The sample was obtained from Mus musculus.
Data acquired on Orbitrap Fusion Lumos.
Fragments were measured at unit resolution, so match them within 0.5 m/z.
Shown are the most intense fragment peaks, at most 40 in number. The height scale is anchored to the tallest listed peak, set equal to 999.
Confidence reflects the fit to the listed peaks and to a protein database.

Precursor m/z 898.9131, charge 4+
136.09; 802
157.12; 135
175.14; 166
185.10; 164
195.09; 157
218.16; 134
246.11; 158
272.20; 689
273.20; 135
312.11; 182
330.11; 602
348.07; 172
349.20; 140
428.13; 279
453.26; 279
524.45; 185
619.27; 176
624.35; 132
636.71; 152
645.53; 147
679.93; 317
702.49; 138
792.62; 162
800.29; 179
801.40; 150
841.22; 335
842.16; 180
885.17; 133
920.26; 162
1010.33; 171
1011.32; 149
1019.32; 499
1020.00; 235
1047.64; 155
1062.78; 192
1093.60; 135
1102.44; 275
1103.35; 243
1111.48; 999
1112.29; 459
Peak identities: none
Matches: unassigned
Measured neutral mass: 3591.623 Da